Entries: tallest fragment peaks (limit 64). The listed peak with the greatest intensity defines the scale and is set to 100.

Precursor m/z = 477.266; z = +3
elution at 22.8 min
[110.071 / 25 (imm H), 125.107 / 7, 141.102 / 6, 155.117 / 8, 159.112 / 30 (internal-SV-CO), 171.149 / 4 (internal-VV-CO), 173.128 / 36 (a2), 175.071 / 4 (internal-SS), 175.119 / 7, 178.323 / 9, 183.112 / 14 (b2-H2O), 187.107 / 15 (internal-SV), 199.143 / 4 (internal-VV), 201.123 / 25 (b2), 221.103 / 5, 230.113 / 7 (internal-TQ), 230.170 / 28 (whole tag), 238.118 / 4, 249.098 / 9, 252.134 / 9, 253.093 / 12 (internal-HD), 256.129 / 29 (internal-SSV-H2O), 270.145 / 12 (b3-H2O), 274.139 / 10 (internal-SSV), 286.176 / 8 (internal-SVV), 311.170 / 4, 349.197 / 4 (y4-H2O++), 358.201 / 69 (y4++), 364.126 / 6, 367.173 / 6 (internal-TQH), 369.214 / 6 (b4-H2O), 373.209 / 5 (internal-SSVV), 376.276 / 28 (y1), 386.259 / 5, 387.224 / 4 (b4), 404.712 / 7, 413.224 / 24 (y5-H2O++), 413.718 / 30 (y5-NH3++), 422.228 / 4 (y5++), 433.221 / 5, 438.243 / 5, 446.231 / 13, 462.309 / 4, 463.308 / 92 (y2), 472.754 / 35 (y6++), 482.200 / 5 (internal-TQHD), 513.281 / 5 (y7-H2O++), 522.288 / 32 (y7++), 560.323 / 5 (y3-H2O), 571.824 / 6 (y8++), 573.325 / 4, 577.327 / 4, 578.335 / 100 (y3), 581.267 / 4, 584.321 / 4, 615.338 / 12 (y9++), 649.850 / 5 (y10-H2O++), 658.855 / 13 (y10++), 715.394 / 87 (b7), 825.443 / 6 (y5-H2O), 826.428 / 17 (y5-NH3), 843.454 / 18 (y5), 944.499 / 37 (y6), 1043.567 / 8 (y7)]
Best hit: LSSVVTQHDSK[+229.1629] (prob. 0.99)
Mods: a TMT 6/10/11-plex tag on K11
Molecular formula: C58[13C]4H105N16[15N]O21
Explained intensity: 88%
Source protein: Tyrosine--tRNA ligase, cytoplasmic (YARS1, P54577)
Residues: 136-146
Protein's organism: Homo sapiens
Order taken from the database: none

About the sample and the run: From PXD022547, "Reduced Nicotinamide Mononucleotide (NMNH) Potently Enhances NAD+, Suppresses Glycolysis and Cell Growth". The sample analysed here came from Homo sapiens. Sample conditions: material: cultured cells. Digestion of the proteins employed trypsin. The fragmentation method was HCD, and the measurements were made on Orbitrap Fusion Lumos.